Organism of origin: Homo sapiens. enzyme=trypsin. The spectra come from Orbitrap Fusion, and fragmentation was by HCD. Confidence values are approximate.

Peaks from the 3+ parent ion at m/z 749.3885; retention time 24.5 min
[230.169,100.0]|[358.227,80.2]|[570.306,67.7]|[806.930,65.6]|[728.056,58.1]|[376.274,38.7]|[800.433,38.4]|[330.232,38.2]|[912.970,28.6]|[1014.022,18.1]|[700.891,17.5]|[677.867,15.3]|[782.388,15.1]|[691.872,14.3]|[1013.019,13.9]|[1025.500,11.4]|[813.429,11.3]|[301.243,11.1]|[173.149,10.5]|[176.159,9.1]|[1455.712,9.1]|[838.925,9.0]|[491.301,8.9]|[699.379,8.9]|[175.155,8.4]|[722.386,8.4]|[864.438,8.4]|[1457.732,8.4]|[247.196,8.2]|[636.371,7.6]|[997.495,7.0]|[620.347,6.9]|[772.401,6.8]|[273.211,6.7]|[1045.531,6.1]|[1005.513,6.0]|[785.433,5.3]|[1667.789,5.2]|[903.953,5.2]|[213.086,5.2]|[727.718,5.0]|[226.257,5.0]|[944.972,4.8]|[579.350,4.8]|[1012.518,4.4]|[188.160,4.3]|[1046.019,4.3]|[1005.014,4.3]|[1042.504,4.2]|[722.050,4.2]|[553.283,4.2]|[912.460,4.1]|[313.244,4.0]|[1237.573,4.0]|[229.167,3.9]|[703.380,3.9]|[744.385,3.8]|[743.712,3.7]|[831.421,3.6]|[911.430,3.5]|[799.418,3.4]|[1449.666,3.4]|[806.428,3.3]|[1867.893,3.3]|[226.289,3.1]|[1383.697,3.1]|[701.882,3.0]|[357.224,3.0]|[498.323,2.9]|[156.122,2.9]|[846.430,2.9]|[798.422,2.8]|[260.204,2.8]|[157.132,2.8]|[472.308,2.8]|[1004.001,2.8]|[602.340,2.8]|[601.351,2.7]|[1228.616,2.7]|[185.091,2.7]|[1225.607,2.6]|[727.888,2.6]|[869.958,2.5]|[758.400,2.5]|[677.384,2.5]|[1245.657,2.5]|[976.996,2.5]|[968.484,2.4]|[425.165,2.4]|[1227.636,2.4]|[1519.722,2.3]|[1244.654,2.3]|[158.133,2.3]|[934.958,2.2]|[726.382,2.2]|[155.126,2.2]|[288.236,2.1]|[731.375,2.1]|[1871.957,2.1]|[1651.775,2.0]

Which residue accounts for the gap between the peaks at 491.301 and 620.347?
Gap: 129.046 | Match: glutamate (E) | Residue mass: 129.043

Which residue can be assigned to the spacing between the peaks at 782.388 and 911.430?
Difference 129.042, in line with glutamate (E) (residue mass 129.043).

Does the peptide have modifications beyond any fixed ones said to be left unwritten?
Reportable modification: yes; a TMT 6/10/11-plex tag on the N-terminus, a TMT 6/10/11-plex tag on K8, oxidation on M10 and a TMT 6/10/11-plex tag on K13.

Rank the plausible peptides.
[TMT6plex]-QPDPDENK[TMT6plex]PM[Oxidation]EDK[TMT6plex]
Est. probability: 99%

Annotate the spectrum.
[(230.169, "cleaved tag"), (330.232, "a1+"), (358.227, "b1+"), (376.274, "y1+"), (425.165, "int. PDPD"), (491.301, "y2+"), (553.283, "b3-NH3+"), (570.306, "b3+"), (601.351, "int. ENK[TMT6plex]"), (602.340, "y3-H2O+"), (620.347, "y3+"), (691.872, "b8++"), (703.380, "y4-CH4SO+"), (728.056, "prec-CH4SO+++"), (743.712, "prec-NH3+++"), (782.388, "b5+"), (800.433, "y5-CH4SO+"), (806.930, "y10-CH4SO++"), (813.429, "int. PDENK[TMT6plex]"), (838.925, "y10++"), (846.430, "y5-H2O+"), (864.438, "y5+"), (911.430, "b6+"), (912.970, "y12-CH4SO++"), (944.972, "y12++")]

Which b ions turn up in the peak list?
b1, b3, b5, b6 and b8.

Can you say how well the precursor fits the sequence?
Expected m/z 749.3908; deviation -3.0 ppm.

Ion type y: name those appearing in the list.
y1, y2, y3, y5, y10 and y12.

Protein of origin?
Calpastatin (CAST, P20810), residues 582 to 594.